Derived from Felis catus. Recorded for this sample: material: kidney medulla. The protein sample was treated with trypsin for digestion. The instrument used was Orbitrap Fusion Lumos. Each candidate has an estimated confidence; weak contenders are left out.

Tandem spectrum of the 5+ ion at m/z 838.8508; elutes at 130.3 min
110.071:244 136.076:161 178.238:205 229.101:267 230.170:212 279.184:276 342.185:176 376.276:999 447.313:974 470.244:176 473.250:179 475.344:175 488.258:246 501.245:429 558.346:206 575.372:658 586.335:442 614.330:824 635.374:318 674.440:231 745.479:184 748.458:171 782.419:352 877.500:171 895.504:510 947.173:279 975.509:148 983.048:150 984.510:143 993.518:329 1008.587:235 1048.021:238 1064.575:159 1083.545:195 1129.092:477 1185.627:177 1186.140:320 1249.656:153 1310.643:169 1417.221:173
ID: LYSHIPALLNTQPMLQLEYTATDRHPQALEAVQAK(tmt)
Confidence in the match: 0.90
Not ruled out: none
Calculated mass: 4189.2197 Da
Error: -0.5 ppm
Matched intensity: 74%
Taxon: Felis catus
Neutral mass: 4189.218 Da
Interpreted peaks: 376.28 = y1+ +K(tmt); 447.31 = y2+ +A; 575.37 = y3+ +Q; 674.44 = y4+ +V; 745.48 = y5+ +A; 983.05 = y16++; 1064.58 = y17++ +Y; 1129.09 = y18++ +E; 1185.63 = y19++ +L; 1249.66 = y20++ +Q; 947.17 = y23+++ +PML; 501.25 = b4+; 614.33 = b5+ +I; 782.42 = b7+ +PA; 895.50 = b8+ +L; 1008.59 = b9+ +L; 558.35 = y3-NH3+; 877.50 = b8-H2O+; 473.25 = a4+; 586.34 = a5+; 229.10 = int PM; 342.19 = int PML; 470.24 = int QPML; 110.07 = immonium H; 136.08 = immonium Y; 230.17 = whole tag